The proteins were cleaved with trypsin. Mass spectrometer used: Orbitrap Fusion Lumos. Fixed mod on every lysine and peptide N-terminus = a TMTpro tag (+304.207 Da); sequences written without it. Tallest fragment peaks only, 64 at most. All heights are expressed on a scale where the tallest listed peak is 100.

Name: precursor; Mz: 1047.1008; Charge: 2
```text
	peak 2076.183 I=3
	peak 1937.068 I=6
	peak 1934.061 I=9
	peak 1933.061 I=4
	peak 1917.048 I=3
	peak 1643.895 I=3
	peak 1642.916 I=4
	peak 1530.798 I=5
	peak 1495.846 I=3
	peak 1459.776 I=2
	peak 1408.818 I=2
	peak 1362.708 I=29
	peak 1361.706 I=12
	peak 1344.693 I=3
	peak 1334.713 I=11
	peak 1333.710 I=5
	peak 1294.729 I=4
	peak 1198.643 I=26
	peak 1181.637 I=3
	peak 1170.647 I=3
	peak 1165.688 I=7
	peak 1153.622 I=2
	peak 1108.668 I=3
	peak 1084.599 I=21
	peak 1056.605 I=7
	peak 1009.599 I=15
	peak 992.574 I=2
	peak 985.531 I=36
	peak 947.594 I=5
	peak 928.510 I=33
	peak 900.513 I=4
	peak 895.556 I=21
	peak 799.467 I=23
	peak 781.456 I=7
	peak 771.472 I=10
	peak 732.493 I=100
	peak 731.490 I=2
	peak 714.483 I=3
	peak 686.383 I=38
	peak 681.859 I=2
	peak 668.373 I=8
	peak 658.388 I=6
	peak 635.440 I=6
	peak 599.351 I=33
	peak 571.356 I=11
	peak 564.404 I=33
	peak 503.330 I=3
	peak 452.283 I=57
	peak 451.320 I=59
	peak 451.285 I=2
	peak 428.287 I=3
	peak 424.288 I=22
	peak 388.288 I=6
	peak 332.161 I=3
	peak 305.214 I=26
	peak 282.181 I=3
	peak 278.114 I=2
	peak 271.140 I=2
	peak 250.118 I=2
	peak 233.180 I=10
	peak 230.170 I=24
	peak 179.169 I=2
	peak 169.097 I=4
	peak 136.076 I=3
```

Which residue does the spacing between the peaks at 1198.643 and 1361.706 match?
For a gap of 163.063, the match is tyrosine (Y), with residue mass 163.063.

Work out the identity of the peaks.
451.32 [y1 +K], 564.40 [y2 +L], 635.44 [y3 +A], 732.49 [y4 +P], 895.56 [y5 +Y], 1009.60 [y6 +N], 1108.67 [y7 +V], 1165.69 [y8 +G], 1294.73 [y9 +E], 452.28 [b1 +F], 599.35 [b2 +F], 686.38 [b3 +S], 799.47 [b4 +L], 928.51 [b5 +E], 985.53 [b6 +G], 1084.60 [b7 +V], 1198.64 [b8 +N], 1361.71 [b9 +Y], 714.48 [y4-H2O], 992.57 [y6-NH3], 668.37 [b3-H2O], 781.46 [b4-H2O], 424.29 [a1], 571.36 [a2], 658.39 [a3], 771.47 [a4], 900.51 [a5], 1056.61 [a7], 1170.65 [a8], 1333.71 [a9], 169.10 [internal PA], 250.12 [internal NY-CO], 271.14 [internal GVN], 278.11 [internal NY], 282.18 [internal PAL], 332.16 [internal YPA], 136.08 [imm. Y], 305.21 [intact tag]

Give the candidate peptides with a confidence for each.
FFSLEGVNYPALK, 99%

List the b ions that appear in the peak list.
b1, b2, b3, b4, b5, b6, b7, b8 and b9.